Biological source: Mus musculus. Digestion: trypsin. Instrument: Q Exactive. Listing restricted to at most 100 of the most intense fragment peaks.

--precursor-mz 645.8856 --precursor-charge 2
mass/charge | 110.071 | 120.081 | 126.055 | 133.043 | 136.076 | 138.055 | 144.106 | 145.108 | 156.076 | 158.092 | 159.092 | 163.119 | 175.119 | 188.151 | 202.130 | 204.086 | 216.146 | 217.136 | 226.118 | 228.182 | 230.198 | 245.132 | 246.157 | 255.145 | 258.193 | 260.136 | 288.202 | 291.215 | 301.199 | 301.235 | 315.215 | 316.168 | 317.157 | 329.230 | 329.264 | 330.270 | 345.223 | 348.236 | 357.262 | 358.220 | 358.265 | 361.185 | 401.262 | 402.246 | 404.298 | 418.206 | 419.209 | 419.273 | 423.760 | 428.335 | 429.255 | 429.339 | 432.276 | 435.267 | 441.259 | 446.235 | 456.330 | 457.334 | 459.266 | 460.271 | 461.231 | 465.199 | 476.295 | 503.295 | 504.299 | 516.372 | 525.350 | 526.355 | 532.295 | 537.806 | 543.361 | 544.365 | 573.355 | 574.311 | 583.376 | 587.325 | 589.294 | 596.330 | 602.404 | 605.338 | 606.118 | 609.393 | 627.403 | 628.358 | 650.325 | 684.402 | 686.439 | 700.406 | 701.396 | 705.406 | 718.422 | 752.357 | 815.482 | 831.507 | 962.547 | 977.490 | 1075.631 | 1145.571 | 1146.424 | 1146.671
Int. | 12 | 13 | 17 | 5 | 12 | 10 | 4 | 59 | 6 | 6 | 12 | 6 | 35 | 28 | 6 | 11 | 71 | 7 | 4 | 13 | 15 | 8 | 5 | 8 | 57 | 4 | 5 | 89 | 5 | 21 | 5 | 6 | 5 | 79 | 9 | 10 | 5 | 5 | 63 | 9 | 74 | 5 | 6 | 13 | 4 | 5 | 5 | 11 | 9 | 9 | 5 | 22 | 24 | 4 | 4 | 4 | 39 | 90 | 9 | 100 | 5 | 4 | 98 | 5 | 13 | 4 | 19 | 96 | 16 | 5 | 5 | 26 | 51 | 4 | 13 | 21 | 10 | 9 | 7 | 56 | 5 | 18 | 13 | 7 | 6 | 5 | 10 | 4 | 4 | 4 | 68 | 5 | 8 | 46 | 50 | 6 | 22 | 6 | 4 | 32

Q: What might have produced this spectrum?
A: (itraq4)-AIMLLEGQK(itraq4)
Certainty: confident

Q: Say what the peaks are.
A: 145.11 cleaved tag, 188.15 a1, 216.15 b1, 217.14 internal-IM-CO, 245.13 internal-IM, 291.22 y1, 301.24 a2, 329.23 b2, 401.26 y2-H2O, 402.25 y2-NH3, 419.27 y2, 432.28 a3, 459.27 y3-NH3, 460.27 b3, 476.30 y3, 573.36 b4, 587.33 y4-H2O, 605.34 y4, 686.44 b5, 700.41 y5-H2O, 701.40 y5-NH3, 718.42 y5, 815.48 b6, 831.51 y6, 962.55 y7, 1075.63 y8

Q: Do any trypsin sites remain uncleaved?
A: Zero.

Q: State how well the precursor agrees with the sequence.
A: The error is -4.2 ppm, given a calculated m/z of 645.8883.

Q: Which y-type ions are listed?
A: y1, y2, y3, y4, y5, y6, y7 and y8.

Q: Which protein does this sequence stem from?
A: Epimerase family protein SDR39U1 (Sdr39u1, Q5M8N4), residues 258 to 266.